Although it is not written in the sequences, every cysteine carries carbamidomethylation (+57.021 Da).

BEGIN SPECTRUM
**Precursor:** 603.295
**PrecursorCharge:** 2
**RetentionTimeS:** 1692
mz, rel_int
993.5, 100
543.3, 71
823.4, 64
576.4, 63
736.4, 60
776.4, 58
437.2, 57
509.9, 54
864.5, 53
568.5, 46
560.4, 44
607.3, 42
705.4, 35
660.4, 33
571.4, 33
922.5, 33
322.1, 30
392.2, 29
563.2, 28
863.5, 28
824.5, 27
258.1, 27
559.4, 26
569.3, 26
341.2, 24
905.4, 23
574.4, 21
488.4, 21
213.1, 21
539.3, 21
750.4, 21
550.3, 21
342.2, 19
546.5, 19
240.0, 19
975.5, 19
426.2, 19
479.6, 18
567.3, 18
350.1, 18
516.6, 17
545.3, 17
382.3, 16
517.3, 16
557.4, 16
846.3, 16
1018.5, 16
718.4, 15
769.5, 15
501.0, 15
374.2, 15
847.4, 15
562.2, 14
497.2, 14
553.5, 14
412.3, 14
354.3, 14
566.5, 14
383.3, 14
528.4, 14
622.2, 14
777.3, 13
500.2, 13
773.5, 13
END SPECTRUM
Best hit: IVEQEGLDM(ox)R (0.99)
Calculated monoisotopic mass: 1204.5758 Da
Explained intensity: 26%
Neutral mass: 1204.575 Da
Residues the ladder does not order: I1-V2, M9-R10
Matched peaks:
y8	993.5
y6	736.4
y3	437.2
y7	864.5
y5	607.3
y2	322.1
b2	213.1
y4	550.3
b3	342.2
y8-H2O	975.5
b7	769.5
y8++	497.2

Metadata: The peptides come from proteins digested with trypsin. Fragment masses are of low resolution, good to about 0.5 m/z.